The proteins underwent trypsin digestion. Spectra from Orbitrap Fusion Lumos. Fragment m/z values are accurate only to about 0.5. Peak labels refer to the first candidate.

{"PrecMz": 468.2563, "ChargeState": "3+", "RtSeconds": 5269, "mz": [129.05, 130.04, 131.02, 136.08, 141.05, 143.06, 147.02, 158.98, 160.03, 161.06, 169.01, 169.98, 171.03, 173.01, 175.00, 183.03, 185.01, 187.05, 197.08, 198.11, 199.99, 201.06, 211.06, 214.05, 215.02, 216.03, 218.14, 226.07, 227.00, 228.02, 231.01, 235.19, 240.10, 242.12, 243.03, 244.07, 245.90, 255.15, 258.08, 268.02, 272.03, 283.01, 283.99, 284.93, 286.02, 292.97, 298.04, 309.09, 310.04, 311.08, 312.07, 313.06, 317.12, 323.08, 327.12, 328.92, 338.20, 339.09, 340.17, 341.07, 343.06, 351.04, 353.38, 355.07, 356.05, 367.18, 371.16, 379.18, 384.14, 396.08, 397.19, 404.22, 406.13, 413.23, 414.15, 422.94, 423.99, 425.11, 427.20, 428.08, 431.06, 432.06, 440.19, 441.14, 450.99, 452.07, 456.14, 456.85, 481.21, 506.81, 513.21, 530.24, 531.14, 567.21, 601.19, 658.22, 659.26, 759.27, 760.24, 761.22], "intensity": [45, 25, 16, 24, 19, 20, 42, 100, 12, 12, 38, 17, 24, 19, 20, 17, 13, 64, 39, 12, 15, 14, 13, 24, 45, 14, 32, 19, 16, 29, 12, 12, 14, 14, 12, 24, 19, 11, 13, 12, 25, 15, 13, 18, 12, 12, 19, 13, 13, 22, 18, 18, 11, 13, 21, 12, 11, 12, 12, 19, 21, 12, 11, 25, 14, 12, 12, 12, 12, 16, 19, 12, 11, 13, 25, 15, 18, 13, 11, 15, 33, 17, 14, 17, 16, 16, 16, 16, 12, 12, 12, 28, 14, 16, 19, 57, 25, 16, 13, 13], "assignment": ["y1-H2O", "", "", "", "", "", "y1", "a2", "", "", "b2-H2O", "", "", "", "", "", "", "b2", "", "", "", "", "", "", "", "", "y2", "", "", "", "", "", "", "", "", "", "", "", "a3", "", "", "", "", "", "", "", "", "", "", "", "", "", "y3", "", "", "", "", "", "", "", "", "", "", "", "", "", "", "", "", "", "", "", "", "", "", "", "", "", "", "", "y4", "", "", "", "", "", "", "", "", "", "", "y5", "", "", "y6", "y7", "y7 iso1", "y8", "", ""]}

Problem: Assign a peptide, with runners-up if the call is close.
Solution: DAVSTGLTGAVNVAK (prob. 0.98)